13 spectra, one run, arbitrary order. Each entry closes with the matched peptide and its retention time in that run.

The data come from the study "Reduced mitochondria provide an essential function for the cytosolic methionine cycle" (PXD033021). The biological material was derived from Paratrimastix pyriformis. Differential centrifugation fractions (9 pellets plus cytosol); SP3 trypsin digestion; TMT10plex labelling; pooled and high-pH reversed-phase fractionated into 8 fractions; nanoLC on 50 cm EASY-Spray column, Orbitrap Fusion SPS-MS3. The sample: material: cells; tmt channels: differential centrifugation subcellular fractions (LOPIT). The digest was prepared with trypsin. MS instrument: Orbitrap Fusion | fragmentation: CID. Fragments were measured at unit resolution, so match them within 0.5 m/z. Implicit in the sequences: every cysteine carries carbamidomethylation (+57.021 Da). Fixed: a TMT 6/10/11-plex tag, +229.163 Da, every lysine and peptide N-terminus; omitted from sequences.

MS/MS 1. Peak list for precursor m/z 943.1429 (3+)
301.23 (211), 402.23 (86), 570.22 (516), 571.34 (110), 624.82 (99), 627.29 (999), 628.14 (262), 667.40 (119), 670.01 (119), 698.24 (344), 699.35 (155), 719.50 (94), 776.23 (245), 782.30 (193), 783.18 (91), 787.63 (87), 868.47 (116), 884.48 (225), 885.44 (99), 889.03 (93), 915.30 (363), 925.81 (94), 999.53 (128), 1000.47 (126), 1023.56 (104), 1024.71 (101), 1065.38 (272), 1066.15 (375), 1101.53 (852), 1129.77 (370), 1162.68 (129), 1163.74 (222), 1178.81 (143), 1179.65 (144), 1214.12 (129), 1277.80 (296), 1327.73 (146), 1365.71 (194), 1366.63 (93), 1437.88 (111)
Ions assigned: 402.23: y4, 570.22: y6, 627.29: y7, 698.24: y8, 884.48: y9, 999.53: y10, 1162.68: y11, 1023.56: y18++, 301.23: b1, 667.40: b5, 782.30: b6, 670.01: b10++, 1437.88: b11, 719.50: b11++, 776.23: b12++, 915.30: b14++, 1101.53: b17++, 1129.77: b18++, 1277.80: b22++, 1065.38: b8 or b16++, 571.34: y6 M+1, 628.14: y7 M+1, 699.35: y8 M+1, 783.18: b6 M+1, 885.44: y9 M+1
Ranking:
1. APPTADPWLCVLDYDWAGPAGAVR (0.99)
Retention time: 164.1 min

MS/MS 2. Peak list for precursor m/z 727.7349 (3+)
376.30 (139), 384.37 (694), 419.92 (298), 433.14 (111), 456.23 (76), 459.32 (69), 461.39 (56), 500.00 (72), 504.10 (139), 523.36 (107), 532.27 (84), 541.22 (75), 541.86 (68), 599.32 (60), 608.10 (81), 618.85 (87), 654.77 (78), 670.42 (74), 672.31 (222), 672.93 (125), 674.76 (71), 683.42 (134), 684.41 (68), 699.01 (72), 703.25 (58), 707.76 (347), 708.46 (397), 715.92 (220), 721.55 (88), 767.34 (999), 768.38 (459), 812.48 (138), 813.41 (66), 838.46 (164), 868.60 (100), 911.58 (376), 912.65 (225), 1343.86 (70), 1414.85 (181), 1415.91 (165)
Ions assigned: 376.30: y1, 523.36: y2, 670.42: y3, 767.34: y4, 384.37: y4++, 838.46: y5, 419.92: y5++, 683.42: b4, 812.48: b5, 911.58: b6, 500.00: b7++, 608.10: b9++, 1343.86: b10, 672.31: b10++, 1414.85: b11, 707.76: b11++, 699.01: b11-H2O++, 684.41: b4 M+1, 768.38: y4 M+1, 813.41: b5 M+1, 912.65: b6 M+1, 1415.91: b11 M+1
Ranking:
1. INLIEVSTDEAPFM(ox)K (0.99)
Retention time: 132.3 min

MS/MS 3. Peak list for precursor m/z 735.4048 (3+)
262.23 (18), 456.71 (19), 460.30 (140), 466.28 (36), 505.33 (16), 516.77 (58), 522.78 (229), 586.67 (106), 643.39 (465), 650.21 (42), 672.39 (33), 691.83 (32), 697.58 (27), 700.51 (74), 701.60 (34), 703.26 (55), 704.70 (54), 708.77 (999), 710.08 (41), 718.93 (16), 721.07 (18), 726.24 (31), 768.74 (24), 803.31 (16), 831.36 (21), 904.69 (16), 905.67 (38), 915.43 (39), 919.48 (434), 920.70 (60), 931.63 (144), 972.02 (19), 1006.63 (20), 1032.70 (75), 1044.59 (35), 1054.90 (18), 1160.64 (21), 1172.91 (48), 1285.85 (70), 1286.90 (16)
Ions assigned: 262.23: y2, 650.21: y5, 919.48: y8, 460.30: y8++, 1032.70: y9, 516.77: y9++, 1160.64: y10, 831.36: y14++, 672.39: b4, 1044.59: b7, 522.78: b7++, 1172.91: b8, 586.67: b8++, 1285.85: b9, 643.39: b9++, 691.83: b10++, 915.43: b14++, 931.63: b6 or y16++, 1286.90: b9 M+1
Ranking:
1. LLSEMQIQLPTAQM(ox)LSR (0.99)
Retention time: 137.8 min

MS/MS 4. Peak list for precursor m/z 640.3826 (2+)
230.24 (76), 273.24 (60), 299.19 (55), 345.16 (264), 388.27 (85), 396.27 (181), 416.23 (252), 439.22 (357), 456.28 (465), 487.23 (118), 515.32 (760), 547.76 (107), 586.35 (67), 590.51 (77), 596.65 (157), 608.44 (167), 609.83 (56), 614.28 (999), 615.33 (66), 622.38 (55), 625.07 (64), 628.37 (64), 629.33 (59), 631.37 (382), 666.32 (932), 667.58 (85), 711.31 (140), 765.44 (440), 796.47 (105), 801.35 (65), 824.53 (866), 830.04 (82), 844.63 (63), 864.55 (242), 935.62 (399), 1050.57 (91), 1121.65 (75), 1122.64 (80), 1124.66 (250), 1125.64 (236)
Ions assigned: 456.28: y4, 666.32: y6, 765.44: y7, 864.55: y8, 935.62: y9, 345.16: b1, 416.23: b2, 515.32: b3, 614.28: b4, 711.31: b5, 824.53: b6, 439.22: y4-NH3, 388.27: a2, 487.23: a3, 586.35: a4, 796.47: a6, 631.37: p-H2O++, 615.33: b4 M+1
Ranking:
1. DAVVPIPPSR (0.99)
Retention time: 82.1 min

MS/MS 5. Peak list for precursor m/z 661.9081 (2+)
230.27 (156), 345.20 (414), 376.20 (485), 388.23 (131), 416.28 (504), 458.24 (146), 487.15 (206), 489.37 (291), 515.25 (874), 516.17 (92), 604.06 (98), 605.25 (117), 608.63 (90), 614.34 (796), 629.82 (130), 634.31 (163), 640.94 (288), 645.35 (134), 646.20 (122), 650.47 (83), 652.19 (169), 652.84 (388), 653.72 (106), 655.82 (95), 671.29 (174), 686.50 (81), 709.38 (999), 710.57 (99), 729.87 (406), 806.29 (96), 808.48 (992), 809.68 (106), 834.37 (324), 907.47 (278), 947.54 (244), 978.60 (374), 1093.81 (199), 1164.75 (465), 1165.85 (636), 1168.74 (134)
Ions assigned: 376.20: y1, 489.37: y2, 709.38: y4, 808.48: y5, 907.47: y6, 978.60: y7, 345.20: b1, 416.28: b2, 515.25: b3, 614.34: b4, 671.29: b5, 834.37: b6, 947.54: b7, 634.31: y3-H2O, 388.23: a2, 487.15: a3, 652.84: p-H2O++, 516.17: b3 M+1, 710.57: y4 M+1
Ranking:
1. DAVVGYLK (0.99)
Retention time: 92.6 min

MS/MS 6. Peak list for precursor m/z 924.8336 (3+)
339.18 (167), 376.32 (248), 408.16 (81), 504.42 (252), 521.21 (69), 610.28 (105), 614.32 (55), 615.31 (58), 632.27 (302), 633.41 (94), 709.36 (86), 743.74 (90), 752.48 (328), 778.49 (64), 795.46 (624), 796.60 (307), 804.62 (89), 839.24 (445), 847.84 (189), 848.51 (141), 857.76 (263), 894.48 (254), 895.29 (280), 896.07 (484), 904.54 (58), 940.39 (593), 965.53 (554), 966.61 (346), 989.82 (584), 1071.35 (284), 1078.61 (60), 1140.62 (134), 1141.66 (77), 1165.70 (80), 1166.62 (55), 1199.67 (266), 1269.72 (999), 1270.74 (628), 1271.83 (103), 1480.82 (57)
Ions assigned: 376.32: y1, 504.42: y2, 632.27: y3, 795.46: y4, 894.48: y5, 965.53: y6, 1078.61: y7, 1165.70: y8, 752.48: y11++, 1140.62: b9, 1269.72: b10, 804.62: b13++, 847.84: b14++, 904.54: b15++, 940.39: b16++, 989.82: b17++, 615.31: y3-NH3, 778.49: y4-NH3, 743.74: y11-H2O++, 839.24: b14-H2O++, 1071.35: b18++ or y17-H2O++, 633.41: y3 M+1, 796.60: y4 M+1, 966.61: y6 M+1, 1141.66: b9 M+1, 1166.62: y8 M+1, 1270.74: b10 M+1
Ranking:
1. LVGDQDPDAEPLQSIAVYQQK (0.99)
Retention time: 126.3 min

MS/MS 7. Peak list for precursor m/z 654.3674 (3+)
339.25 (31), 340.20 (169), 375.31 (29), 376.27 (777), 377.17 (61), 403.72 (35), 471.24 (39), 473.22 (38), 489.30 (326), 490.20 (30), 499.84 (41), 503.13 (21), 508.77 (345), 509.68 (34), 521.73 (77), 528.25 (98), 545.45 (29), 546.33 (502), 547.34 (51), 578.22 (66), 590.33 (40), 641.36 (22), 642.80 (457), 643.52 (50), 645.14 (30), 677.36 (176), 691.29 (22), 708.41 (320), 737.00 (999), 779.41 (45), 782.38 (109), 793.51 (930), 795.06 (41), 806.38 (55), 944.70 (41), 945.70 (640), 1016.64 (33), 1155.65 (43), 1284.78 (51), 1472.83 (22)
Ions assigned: 376.27: y1, 489.30: y2, 546.33: y3, 677.36: y4, 339.25: y4++, 806.38: y5, 403.72: y5++, 1016.64: y7, 508.77: y7++, 590.33: y8++, 782.38: b4, 473.22: b5++, 521.73: b6++, 1155.65: b7, 578.22: b7++, 642.80: b8++, 708.41: b9++, 1472.83: b10, 737.00: b10++, 793.51: b11++, 471.24: y2-H2O, 528.25: y3-H2O, 499.84: y7-H2O++, 641.36: a3, 490.20: y2 M+1, 547.34: y3 M+1
Ranking:
1. FEYLYPLEMGIK (0.99)
Retention time: 150.0 min

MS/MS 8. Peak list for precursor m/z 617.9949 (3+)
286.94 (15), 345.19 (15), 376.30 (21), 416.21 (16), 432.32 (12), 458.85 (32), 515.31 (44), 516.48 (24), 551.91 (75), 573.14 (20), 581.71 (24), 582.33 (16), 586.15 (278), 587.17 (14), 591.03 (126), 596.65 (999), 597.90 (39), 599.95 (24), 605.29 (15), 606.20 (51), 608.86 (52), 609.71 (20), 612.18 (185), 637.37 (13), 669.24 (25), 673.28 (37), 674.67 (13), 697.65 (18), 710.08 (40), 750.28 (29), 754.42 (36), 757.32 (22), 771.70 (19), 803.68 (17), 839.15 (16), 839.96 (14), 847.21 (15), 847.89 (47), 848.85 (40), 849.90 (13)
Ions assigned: 515.31: y5, 757.32: y7, 591.03: y10++, 669.24: b9++, 754.42: b11++, 596.65: b8-H2O++ or b8-NH3++, 612.18: p-H2O+++
Ranking:
1. RGEVM(ox)YNNQGLVAR (0.98)
Retention time: 50.3 min

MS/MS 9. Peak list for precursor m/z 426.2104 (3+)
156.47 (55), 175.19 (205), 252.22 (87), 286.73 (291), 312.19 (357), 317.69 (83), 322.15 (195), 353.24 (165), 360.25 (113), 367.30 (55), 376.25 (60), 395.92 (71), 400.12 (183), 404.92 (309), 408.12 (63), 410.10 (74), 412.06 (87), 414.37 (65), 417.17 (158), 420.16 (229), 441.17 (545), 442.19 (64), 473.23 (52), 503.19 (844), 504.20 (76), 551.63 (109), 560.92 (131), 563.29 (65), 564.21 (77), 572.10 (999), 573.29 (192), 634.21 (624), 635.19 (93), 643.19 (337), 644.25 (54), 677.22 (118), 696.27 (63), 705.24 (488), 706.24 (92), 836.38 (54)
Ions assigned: 175.19: y1, 156.47: y2++, 441.17: y3, 572.10: y4, 286.73: y4++, 643.19: y5, 322.15: y5++, 503.19: b2, 252.22: b2++, 634.21: b3, 317.69: b3++, 705.24: b4, 353.24: b4++, 836.38: b5, 551.63: b7++, 312.19: y2 or y7+++, 420.16: p-H2O+++, 442.19: y3 M+1, 504.20: b2 M+1, 573.29: y4 M+1, 635.19: b3 M+1, 644.25: y5 M+1, 706.24: b4 M+1
Ranking:
1. LCMAMEHR (0.99)
Retention time: 56.8 min

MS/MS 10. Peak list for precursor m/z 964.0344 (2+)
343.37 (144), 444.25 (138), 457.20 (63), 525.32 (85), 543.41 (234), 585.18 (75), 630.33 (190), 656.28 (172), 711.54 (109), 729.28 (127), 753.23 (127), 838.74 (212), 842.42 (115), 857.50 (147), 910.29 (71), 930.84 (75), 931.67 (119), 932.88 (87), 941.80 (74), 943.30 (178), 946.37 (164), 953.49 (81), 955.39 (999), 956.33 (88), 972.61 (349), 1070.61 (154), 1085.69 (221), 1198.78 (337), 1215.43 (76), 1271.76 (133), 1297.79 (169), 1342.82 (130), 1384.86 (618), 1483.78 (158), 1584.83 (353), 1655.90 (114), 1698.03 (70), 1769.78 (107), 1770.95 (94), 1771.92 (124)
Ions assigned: 457.20: y4, 585.18: y5, 656.28: y6, 842.42: y7, 1070.61: y9, 1198.78: y10, 1297.79: y11, 1384.86: y12, 1483.78: y13, 1584.83: y14, 343.37: b1, 444.25: b2, 543.41: b3, 630.33: b4, 729.28: b5, 857.50: b6, 972.61: b7, 1085.69: b8, 1271.76: b9, 1342.82: b10, 1655.90: b13, 525.32: b3-H2O, 711.54: b5-H2O
Ranking:
1. LTVSVQDLWAQGQPR (0.99)
Retention time: 125.9 min

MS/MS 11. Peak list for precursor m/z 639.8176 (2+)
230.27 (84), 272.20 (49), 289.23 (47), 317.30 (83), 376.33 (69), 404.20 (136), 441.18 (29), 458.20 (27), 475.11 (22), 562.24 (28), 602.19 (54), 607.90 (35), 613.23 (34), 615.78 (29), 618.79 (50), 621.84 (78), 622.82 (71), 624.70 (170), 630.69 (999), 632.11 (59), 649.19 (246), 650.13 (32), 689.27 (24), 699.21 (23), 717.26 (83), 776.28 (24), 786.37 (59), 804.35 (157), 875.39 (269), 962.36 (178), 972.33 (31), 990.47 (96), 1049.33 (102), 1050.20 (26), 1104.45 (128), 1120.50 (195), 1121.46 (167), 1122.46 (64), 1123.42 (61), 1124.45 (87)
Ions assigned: 475.11: y3, 562.24: y4, 649.19: y5, 875.39: y7, 962.36: y8, 317.30: b1, 404.20: b2, 717.26: b5, 804.35: b6, 990.47: b7, 1104.45: b8, 272.20: y2-NH3, 458.20: y3-NH3, 613.23: b4-NH3, 699.21: b5-H2O, 786.37: b6-H2O, 972.33: b7-H2O, 376.33: a2, 689.27: a5, 776.28: a6, 630.69: p-H2O++, 650.13: y5 M+1
Ranking:
1. SSPESSWNR (0.99)
Retention time: 45.9 min

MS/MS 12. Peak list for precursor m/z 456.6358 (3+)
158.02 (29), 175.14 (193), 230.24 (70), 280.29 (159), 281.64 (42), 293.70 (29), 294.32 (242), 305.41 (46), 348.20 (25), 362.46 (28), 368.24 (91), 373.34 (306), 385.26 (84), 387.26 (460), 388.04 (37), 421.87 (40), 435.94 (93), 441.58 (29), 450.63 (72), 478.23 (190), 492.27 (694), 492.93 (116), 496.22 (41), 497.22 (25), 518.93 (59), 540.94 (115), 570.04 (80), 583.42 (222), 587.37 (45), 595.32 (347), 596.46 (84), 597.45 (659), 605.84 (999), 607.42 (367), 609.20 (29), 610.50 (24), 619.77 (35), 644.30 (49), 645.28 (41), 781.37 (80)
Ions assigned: 175.14: y1, 385.26: y3, 595.32: y5, 781.37: y6, 587.37: b1, 294.32: b1++, 387.26: b2++, 435.94: b3++, 492.27: b4++, 540.94: b5++, 597.45: b6++, 158.02: y1-NH3, 368.24: y3-NH3, 596.46: y5 M+1
Ranking:
1. KWPIPLR (0.99)
Retention time: 89.2 min

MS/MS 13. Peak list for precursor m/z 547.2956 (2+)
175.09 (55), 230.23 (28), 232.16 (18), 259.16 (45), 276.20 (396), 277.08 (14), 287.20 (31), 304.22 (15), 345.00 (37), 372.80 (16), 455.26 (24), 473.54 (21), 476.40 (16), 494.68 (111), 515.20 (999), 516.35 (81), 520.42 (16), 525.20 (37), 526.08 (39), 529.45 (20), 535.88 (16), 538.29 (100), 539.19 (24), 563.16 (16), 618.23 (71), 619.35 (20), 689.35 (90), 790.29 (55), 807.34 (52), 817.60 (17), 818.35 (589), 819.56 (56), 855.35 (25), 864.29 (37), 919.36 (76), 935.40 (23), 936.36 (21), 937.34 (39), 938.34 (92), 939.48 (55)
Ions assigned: 175.09: y1, 276.20: y2, 807.34: y7, 287.20: b1, 455.26: b3, 618.23: b4, 689.35: b5, 818.35: b6, 919.36: b7, 790.29: y7-NH3, 538.29: p-H2O++, 619.35: b4 M+1
Ranking:
1. GPAYAETR (0.99)
Retention time: 39.6 min